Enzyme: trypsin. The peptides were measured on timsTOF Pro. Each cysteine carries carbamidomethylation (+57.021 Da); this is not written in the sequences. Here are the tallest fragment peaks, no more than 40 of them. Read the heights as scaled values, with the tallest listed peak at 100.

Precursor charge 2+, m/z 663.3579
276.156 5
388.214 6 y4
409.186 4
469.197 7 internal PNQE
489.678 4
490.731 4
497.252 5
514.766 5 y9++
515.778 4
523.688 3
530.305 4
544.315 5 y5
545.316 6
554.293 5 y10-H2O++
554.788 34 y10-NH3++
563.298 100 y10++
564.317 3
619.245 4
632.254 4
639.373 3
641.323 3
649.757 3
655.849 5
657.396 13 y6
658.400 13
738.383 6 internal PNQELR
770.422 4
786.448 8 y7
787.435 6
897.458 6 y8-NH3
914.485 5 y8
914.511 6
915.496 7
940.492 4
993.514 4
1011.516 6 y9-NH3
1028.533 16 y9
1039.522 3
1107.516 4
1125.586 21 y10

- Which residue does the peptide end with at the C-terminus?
  K = lysine.

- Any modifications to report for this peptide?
  Negative.

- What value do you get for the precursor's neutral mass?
  1324.701 Da, found by subtracting 1.00728 from the m/z and multiplying the difference by 2.

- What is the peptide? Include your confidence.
  SLPNQELRPGSK
Estimated probability: 99%
Other candidates: nothing close

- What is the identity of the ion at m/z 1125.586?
  The signal at m/z 1125.586 corresponds to y10, namely the last 10 residues (PNQELRPGSK), charge 1+.

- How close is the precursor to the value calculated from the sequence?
  A theoretical m/z of 663.3622 puts the error at -6.5 ppm.

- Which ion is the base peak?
  The identity of the m/z 563.298 peak is y10++: the last 10 residues (PNQELRPGSK), charge 2+.